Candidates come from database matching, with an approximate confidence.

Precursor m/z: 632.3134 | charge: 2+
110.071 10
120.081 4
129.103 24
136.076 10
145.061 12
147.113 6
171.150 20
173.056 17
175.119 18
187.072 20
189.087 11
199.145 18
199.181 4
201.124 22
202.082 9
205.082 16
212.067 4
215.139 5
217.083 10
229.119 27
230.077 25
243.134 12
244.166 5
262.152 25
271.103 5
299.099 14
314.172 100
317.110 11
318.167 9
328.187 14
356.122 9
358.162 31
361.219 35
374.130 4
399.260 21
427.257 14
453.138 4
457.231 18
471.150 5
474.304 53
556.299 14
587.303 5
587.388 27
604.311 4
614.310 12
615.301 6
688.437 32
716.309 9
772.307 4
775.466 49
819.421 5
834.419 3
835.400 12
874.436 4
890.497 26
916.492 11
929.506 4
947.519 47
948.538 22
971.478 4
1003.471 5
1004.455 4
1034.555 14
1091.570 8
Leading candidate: DGGSGN[+0.9840]STIIVSR
Confidence: 99%
Could also be: -
Formula: C50H86N16O22
Precursor mass error: +1.6 ppm
Matched intensity: 46%
Cleavages seen: 11 of 12
Species: Homo sapiens
Residues whose order the peaks leave open: D1-G2
Fragment ions: 145.061 a2; 173.056 b2; 175.119 y1; 189.087 internal ST; 202.082 a3; 212.067 b3-H2O; 215.139 internal TI; 230.077 b3; 262.152 y2; 299.099 b4-H2O; 317.110 b4; 356.122 b5-H2O; 361.219 y3; 374.130 b5; 471.150 b6-H2O; 474.304 y4; 587.388 y5; 688.437 y6; 772.307 b9-H2O; 775.466 y7; 890.497 y8; 929.506 y9-H2O; 947.519 y9; 1034.555 y10; 1091.570 y11

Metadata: organism=Homo sapiens. Protease for the digest: trypsin. The technique used to fragment the peptides was HCD.